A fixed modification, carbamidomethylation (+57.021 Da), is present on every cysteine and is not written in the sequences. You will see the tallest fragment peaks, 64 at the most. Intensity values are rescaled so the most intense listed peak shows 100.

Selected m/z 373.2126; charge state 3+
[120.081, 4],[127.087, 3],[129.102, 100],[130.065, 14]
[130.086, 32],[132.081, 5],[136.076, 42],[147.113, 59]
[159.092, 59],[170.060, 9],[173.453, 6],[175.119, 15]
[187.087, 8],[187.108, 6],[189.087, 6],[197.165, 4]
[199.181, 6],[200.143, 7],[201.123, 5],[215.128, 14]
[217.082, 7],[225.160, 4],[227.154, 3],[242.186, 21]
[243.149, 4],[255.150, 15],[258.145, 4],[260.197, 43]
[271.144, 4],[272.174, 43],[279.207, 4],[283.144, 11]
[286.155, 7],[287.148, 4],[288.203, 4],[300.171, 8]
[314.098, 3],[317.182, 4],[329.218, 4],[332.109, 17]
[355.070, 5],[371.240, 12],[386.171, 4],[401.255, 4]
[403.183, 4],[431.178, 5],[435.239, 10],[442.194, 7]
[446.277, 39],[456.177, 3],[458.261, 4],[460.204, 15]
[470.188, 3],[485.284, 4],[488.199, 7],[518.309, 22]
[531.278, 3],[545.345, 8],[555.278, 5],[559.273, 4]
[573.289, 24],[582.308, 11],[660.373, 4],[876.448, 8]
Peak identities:
147.113: y1
260.197: y2
446.277: y3
545.345: y4
660.373: y5
876.448: y7
242.186: b2
329.218: b3
458.261: b4
573.289: b5
287.148: b5++
129.102: y1-H2O
130.086: y1-NH3
215.128: y3-NH3++
225.160: b2-NH3
555.278: b5-H2O
314.098: internal SED-H2O
332.109: internal SED
431.178: internal SEDV
460.204: internal KSED
159.092: imm(W)
Candidates, best first:
1. LKSEDVWLK [near certain, 99%]
Mods: none
Monoisotopic mass: 1116.6179 Da
Bond coverage: 7 of 8
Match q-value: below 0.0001
Organism: Sulfurospirillum multivorans

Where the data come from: The study's record names Sulfurospirillum multivorans and Sulfurospirillum cavolei NBRC 109482. Sample conditions: material: cells; extract: crude extract, short SDS gel cleanup. The protein sample was treated with trypsin for digestion. Setup: Orbitrap Fusion, HCD.